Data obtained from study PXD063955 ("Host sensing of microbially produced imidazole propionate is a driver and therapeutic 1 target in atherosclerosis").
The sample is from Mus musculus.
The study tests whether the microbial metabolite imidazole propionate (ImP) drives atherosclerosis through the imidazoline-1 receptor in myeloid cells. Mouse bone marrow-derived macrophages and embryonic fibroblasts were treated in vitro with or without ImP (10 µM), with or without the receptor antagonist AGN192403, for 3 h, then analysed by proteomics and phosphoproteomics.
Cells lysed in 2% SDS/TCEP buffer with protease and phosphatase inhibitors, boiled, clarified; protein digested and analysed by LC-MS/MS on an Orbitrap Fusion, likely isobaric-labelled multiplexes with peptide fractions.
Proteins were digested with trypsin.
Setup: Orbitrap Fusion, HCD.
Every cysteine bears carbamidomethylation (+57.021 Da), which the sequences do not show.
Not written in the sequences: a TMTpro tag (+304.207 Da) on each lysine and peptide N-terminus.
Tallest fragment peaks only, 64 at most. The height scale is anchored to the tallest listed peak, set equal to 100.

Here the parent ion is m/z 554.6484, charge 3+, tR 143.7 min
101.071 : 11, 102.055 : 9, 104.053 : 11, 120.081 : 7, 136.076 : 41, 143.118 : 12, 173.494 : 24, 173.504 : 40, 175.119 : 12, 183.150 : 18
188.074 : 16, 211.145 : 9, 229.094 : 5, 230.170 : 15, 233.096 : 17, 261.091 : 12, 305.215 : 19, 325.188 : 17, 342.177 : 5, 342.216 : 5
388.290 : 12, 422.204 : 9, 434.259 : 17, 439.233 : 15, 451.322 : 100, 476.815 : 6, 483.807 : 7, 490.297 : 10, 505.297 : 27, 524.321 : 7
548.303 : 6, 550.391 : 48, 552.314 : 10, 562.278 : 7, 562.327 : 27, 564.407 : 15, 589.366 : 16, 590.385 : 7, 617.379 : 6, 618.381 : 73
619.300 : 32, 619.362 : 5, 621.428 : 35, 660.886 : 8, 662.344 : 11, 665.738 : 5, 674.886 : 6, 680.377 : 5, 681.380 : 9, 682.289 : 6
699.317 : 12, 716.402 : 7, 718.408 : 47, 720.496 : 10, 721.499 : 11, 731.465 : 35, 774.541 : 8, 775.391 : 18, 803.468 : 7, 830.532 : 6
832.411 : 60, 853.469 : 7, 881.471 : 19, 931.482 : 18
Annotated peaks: 618.38 -> b3+, 832.41 -> y8+, 731.47 -> b4+, 619.30 -> y5+, 505.30 -> b2+, 305.22 -> intact tag, 775.39 -> y7+, 931.48 -> y9+, 434.26 -> b1+, 175.12 -> y1+, 102.06 -> immonium E, 562.28 -> y4+, 590.39 -> a3+, 830.53 -> b5+
Top candidate: EALIVGGVGCNLR
Certainty: very high, 99%
Modified residues: only the fixed ones
Theoretical neutral mass: 1660.9255 Da
Precursor mass error: -1.3 ppm
Intensity explained: 31%
Bonds covered: 9 of 12
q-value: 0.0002
Protein: tRNA N6-adenosine threonylcarbamoyltransferase (Osgep, Q8BWU5)
Order taken from the database: G7-V8, C10-L12